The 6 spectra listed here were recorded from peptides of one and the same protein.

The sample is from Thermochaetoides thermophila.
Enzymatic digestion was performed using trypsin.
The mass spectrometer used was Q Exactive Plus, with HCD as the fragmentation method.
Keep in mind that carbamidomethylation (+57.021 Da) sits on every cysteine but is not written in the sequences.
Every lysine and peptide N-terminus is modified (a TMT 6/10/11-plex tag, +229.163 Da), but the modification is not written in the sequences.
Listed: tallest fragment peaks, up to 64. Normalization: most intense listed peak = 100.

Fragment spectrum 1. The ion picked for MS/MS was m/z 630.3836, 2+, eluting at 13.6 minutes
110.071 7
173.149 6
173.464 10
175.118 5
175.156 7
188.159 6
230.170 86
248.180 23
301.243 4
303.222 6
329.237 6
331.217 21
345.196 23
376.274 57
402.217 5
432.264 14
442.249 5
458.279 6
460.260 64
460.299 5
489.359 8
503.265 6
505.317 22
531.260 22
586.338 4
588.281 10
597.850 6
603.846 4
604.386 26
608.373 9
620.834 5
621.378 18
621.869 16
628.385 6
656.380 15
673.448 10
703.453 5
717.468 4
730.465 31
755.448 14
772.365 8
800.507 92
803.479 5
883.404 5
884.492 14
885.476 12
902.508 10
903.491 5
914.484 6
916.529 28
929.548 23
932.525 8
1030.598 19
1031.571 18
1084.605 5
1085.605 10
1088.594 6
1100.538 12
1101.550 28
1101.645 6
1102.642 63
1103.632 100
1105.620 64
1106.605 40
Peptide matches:
  TEPVVEK - firm
Labelled peaks: whole tag 230.170, a1 303.222, b1 331.217, y1 376.274, a2 432.264, b2-H2O 442.249, b2 460.260, y2 505.317, y3 604.386, prec-H2O++ 621.378, prec-NH3++ 621.869, a4 628.385, b4 656.380, y4 703.453, b5 755.448, y5 800.507, b6 884.492, y6 929.548

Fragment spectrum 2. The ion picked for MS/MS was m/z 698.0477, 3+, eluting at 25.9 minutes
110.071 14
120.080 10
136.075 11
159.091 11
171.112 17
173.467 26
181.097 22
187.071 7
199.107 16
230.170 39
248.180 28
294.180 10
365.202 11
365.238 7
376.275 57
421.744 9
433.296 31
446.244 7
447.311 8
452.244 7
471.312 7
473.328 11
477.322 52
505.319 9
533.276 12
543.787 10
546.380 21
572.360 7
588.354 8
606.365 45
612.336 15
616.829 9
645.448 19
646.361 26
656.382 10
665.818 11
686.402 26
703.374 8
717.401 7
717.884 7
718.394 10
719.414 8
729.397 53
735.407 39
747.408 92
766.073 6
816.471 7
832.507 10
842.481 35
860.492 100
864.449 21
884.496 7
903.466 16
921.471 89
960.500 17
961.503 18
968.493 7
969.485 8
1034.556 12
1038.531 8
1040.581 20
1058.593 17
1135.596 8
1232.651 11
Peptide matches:
  DTSLTLPTIGEEETK - firm
Labelled peaks: int. IG 171.112, int. PT-H2O 181.097, int. GE 187.071, int. PT 199.107, whole tag 230.170, y1 376.275, b2 446.244, y2 477.322, b3 533.276, y3-H2O 588.354, y3 606.365, y9++ 616.829, b4 646.361, y4-H2O 717.401, a5 719.414, b5-H2O 729.397, y4 735.407, b5 747.408, b6-H2O 842.481, b6 860.492, y5 864.449, y6-H2O 903.466, y6 921.471, y7 1034.556, b8-H2O 1040.581, b8 1058.593, y8 1135.596, y9 1232.651
Another precursor seems to contribute: M[Oxidation]IVENAGLEGSVVIGK [z=3] - y2 433.296, y3 546.380, y4 645.448, b4 718.394, b7 960.500

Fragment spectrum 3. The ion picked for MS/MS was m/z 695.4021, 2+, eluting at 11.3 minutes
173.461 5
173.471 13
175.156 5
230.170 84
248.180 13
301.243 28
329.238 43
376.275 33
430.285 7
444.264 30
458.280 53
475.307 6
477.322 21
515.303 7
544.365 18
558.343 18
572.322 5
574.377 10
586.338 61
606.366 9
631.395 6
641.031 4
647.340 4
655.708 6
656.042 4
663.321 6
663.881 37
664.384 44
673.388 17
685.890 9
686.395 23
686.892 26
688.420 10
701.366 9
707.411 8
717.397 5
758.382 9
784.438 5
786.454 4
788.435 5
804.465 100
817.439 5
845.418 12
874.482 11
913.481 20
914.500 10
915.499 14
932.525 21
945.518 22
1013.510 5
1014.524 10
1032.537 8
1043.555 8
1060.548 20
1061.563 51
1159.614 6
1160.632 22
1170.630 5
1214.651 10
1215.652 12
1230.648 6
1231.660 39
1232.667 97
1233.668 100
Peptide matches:
  VEQPTETK - firm
Labelled peaks: whole tag 230.170, a1 301.243, b1 329.238, y1 376.275, a2 430.285, b2 458.280, y2 477.322, a3 558.343, b3 586.338, y3 606.366, prec-H2O++ 686.395, prec-NH3++ 686.892, y4 707.411, b5 784.438, y5-H2O 786.454, y5 804.465, b6 913.481, y6-NH3 915.499, y6 932.525, b7 1014.524, y7-H2O 1043.555, y7 1061.563
Another precursor seems to contribute: VDAGEGSPAK [z=2] - b2 444.264, b3 515.303, y3 544.365, b4 572.322, y4 631.395, y5 688.420, b5 701.366, b6 758.382, b7 845.418, y7 874.482, y8 945.518, b9 1013.510, y9 1060.548

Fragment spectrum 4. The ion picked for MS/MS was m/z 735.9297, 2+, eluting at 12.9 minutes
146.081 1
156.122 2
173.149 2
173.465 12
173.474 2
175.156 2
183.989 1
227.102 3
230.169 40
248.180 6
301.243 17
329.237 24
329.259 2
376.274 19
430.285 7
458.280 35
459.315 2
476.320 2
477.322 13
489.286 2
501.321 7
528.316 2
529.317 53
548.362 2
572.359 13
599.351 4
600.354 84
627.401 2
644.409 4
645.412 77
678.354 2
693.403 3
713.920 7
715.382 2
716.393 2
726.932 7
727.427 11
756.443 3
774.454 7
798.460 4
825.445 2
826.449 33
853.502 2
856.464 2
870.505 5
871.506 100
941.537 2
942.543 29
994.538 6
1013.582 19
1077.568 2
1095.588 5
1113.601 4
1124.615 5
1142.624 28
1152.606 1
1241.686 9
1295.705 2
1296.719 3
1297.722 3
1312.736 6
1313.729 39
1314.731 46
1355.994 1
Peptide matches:
  VEAAPEPATK - firm
Labelled peaks: int. PE 227.102, whole tag 230.169, a1 301.243, b1 329.237, y1 376.274, a2 430.285, b2 458.280, y2-H2O 459.315, y2 477.322, a3 501.321, b3 529.317, y3 548.362, a4 572.359, b4 600.354, y4-H2O 627.401, y4 645.412, prec-H2O++ 726.932, prec-H2O++ isotope 727.427, y5-H2O 756.443, y5 774.454, b6 826.449, y6-H2O 853.502, y6 871.506, y7 942.543, b8 994.538, y8 1013.582, b9-H2O 1077.568, b9 1095.588, y9-H2O 1124.615, y9 1142.624

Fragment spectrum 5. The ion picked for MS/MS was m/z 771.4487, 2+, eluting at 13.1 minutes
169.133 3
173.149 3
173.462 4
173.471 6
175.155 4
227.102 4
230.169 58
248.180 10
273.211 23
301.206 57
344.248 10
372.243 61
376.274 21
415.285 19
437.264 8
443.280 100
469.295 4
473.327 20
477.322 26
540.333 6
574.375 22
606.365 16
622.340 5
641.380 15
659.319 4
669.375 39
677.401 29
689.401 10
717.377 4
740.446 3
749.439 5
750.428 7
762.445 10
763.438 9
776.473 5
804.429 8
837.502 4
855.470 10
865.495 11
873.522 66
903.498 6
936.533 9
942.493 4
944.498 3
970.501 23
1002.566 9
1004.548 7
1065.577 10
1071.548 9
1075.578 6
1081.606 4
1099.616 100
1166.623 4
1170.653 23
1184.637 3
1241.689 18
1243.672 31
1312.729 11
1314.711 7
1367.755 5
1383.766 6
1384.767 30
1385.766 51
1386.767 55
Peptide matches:
  AAAPEPVAETK - firm
Labelled peaks: int. PE 227.102, whole tag 230.169, a1 273.211, b1 301.206, a2 344.248, b2 372.243, y1 376.274, a3 415.285, y6++ 437.264, b3 443.280, y2 477.322, b4 540.333, y3 606.365, a5 641.380, b5 669.375, y4 677.401, prec-H2O++ 762.445, y5 776.473, a7 837.502, b7 865.495, y6 873.522, b8 936.533, y7 1002.566, b9 1065.577, y8-H2O 1081.606, y8 1099.616, b10 1166.623, y9 1170.653, y10 1241.689

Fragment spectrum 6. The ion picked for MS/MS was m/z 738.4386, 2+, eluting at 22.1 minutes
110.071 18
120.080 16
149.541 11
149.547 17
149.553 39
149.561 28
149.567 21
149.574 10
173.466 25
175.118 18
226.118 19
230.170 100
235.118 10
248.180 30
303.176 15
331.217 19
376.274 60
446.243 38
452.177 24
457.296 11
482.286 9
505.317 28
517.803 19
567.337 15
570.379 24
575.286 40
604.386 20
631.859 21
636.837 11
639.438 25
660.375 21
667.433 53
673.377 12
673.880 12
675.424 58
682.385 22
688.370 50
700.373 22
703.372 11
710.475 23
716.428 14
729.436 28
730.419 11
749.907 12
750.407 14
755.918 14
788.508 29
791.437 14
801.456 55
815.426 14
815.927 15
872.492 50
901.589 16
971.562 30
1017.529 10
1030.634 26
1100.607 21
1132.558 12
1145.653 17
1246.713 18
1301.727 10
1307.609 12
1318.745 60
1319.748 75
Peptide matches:
  TDELIAVEK - firm
Labelled peaks: whole tag 230.170, b1 331.217, y1 376.274, b2 446.243, y2 505.317, b3 575.286, y3 604.386, a4 660.375, y4 675.424, b4 688.370, prec-H2O++ 729.436, y5 788.508, b5 801.456, b6 872.492, y6 901.589, b7 971.562, y7 1030.634, b8 1100.607, y8 1145.653

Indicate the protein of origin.
Uncharacterized protein (CTHT_0052820, G0SDS5, Chaetomium thermophilum).